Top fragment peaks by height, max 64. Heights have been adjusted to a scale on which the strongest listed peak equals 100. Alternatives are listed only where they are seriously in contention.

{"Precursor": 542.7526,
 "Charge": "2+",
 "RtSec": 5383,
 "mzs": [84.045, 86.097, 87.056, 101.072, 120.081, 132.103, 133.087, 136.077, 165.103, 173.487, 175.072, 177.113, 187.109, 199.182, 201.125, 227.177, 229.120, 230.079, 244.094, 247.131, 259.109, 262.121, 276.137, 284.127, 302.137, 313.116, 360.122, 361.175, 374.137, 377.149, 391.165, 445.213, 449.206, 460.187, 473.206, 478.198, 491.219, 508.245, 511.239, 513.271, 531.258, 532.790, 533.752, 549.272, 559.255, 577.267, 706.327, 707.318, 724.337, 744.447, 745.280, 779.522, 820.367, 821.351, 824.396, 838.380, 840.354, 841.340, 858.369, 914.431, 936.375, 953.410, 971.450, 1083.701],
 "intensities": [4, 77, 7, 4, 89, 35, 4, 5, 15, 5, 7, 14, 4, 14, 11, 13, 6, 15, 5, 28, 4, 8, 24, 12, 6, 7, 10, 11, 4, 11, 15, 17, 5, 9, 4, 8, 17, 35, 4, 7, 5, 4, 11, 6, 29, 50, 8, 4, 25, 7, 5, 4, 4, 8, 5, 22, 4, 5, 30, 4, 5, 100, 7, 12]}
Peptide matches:
1. FQDSVFNDL	98%
Molecular formula: C49H69N11O17 | Calculated monoisotopic mass: 1083.4873 Da | Precursor mass error: +3.1 ppm | Share of listed intensity explained: 75% | Cleavages seen: 7 of 8 | Protein match: Protein ECT2 (ECT2, Q9H8V3) | Protein positions: 133-141 | Species: Homo sapiens | Precursor neutral mass: 1083.491 Da
Matched peaks: 84.045 is imm Q-NH3, 86.097 is imm L/I, 87.056 is imm N, 101.072 is imm Q, 120.081 is imm F, 132.103 is y1, 187.109 is int. SV, 229.120 is y2-H2O, 230.079 is int. ND, 244.094 is int. QD, 247.131 is y2, 259.109 is b2-NH3, 262.121 is int. FN, 276.137 is b2, 284.127 is int. DSV-H2O, 302.137 is int. DSV, 361.175 is y3, 374.137 is b3-NH3, 377.149 is int. FND, 391.165 is b3, 449.206 is int. DSVF, 460.187 is b4-H2O, 478.198 is b4, 491.219 is y4-NH3, 508.245 is y4, 533.752 is precursor-H2O++, 549.272 is a5, 559.255 is b5-H2O, 577.267 is b5, 706.327 is b6-H2O, 724.337 is b6, 820.367 is b7-H2O, 821.351 is b7-NH3, 838.380 is b7, 936.375 is b8-NH3, 953.410 is b8

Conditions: Species: Homo sapiens. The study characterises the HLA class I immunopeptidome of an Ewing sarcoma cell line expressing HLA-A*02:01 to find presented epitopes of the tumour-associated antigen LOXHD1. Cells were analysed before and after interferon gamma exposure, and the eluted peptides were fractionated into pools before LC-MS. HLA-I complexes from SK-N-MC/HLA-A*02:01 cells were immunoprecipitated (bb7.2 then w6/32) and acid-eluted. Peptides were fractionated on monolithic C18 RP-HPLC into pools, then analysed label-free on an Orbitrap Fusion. Recorded for this sample: run type: fraction series; strain: SK-N-MC expressing HLA-A*02:01; material: cells; health: Ewing sarcoma; treatment: untreated; extract: HLA class I peptides (bb7.2 immunoprecipitation); fraction: 8. No protease was added before measurement. MS used: Orbitrap Fusion.